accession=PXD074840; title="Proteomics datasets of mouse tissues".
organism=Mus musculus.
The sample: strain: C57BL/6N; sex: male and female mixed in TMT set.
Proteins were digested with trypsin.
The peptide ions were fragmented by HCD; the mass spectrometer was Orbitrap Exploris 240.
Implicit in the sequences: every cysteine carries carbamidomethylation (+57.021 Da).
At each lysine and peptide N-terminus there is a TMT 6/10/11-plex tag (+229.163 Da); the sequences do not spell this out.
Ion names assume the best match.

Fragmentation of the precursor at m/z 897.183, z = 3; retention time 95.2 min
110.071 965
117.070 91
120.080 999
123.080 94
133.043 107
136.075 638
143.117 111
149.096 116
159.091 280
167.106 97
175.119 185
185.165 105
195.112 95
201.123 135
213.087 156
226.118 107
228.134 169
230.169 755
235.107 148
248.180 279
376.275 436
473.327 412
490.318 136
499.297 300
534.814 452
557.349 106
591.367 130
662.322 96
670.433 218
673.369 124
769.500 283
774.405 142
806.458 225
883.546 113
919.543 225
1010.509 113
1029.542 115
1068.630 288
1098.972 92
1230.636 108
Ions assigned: 376.275 [y1 +K] | 490.318 [y2 +N] | 591.367 [y3 +T] | 806.458 [y5 +NT] | 919.543 [y6 +L] | 557.349 [b3 +LDV] | 670.433 [b4 +L] | 769.500 [b5 +V] | 883.546 [b6 +N] | 1068.630 [b8 +NA] | 228.134 [internal AGV] | 136.075 [imm. Y] | 230.169 [tag ion]
Top candidate: LDVLVNNAYAGVQAILNTTNK
Estimated probability: 99%
PTMs: only the fixed ones
Elemental formula: C114[13C]8H203N29[15N]2O36
Matched intensity: 38%
Protein: Dehydrogenase/reductase SDR family member 1 (Dhrs1, Q99L04)
Residues: 86-106
Order not fixed by the main ion series: L1-V3, N7-A8, Y9-I15, N17-T18